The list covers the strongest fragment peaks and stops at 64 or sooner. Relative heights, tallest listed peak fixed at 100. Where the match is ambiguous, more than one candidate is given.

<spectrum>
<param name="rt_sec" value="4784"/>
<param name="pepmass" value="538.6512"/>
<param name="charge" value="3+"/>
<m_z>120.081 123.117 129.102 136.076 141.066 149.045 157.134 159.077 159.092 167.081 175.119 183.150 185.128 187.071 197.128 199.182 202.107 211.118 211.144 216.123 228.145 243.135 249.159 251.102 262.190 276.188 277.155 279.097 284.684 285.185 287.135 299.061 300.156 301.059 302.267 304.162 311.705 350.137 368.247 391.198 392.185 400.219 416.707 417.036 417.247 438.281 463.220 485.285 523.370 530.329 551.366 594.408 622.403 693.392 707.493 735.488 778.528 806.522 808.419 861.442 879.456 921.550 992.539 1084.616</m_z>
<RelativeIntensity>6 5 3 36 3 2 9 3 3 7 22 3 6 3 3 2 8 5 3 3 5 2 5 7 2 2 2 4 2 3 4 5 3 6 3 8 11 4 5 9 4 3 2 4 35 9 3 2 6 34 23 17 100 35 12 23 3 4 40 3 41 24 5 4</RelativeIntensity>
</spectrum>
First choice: ARPLLAIADYIIER [confident, 99%]
Elemental formula: C74H124N20O20; Monoisotopic mass: 1612.9301 Da; Share of listed intensity explained: 87%; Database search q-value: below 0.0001; Order not fixed by the main ion series: A1-R2, P3-L4
Identified fragments: 136.076 [imm(Y)], 157.134 [internal-LA-CO], 159.077 [internal-AD-CO], 175.119 [y1], 183.150 [internal-PL-CO], 185.128 [internal-LA], 187.071 [internal-AD], 211.118 [b2-NH3], 211.144 [internal-PL], 228.145 [b2], 243.135 [internal-IE], 249.159 [internal-YI-CO], 251.102 [internal-DY-CO], 276.188 [b5++], 277.155 [internal-YI], 279.097 [internal-DY], 287.135 [y2-NH3], 300.156 [internal-IAD], 304.162 [y2], 311.705 [b6++], 350.137 [internal-ADY], 368.247 [b7++], 400.219 [y3-NH3], 417.247 [y3], 438.281 [b4], 463.220 [internal-IADY], 523.370 [a5], 530.329 [y4], 551.366 [b5], 594.408 [a6], 622.403 [b6], 693.392 [y5], 707.493 [a7], 735.488 [b7], 778.528 [a8], 806.522 [b8], 808.419 [y6], 861.442 [y7-H2O], 879.456 [y7], 921.550 [b9], 992.539 [y8], 1084.616 [b10]

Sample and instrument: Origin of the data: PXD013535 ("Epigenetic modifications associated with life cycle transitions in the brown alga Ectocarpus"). The biological material was derived from Ectocarpus siliculosus. Recorded for this sample: strain: Ec32; material: histones from isolated nuclei; extract: acid-extracted histones, SDS-PAGE gel band, protease digest. Proteins were subjected to digestion with trypsin. Spectra from Q Exactive HF-X, fragmentation method HCD.